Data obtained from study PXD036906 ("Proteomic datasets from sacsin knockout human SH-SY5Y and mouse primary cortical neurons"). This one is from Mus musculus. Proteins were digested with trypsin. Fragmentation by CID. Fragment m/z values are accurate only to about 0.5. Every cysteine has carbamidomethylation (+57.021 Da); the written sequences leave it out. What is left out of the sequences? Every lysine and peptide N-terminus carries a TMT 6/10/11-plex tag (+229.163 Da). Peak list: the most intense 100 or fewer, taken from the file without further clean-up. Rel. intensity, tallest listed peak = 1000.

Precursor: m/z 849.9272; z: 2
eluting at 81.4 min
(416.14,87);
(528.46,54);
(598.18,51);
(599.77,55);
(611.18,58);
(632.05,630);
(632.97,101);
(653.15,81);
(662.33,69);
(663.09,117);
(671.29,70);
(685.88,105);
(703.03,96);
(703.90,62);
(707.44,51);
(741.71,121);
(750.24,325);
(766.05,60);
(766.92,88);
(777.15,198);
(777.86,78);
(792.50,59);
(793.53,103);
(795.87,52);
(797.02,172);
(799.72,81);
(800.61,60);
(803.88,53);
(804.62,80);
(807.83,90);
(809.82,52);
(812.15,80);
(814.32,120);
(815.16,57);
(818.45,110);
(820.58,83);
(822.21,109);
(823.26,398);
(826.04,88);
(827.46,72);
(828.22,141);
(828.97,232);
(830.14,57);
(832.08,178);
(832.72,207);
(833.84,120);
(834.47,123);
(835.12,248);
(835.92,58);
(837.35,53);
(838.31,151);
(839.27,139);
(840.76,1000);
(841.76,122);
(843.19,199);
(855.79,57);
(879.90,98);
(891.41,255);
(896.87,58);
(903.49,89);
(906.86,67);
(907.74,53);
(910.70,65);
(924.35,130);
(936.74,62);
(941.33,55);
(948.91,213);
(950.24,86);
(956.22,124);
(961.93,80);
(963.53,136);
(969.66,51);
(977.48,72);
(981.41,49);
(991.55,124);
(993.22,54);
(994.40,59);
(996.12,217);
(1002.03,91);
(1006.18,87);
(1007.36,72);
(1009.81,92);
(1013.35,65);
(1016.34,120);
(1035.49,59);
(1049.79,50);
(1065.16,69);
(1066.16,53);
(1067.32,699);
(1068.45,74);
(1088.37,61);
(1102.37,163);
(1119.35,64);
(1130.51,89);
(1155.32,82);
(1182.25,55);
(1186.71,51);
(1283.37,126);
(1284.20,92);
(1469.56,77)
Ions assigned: 416.14 b1, 632.05 b3, 632.97 b3 isotope, 703.03 b4, 750.24 y7, 822.21 a5, 832.08 b5-H2O or y8-NH3, 840.76 parent-H2O^2+, 996.12 y9, 1006.18 b7, 1067.32 y10, 1068.45 y10 isotope, 1119.35 b8, 1182.25 y11, 1283.37 y12, 1284.20 y12 isotope
Peptide: WTDAFVGLSTCGR (confidence 0.98)
Precursor mass error: +0.0 ppm | Explained intensity: 32% | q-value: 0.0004 | Protein: Carbohydrate deacetylase (Ydjc, Q14BV6) | Taxon: Mus musculus | Order not shown by the fragments: F5-V6, S9-R13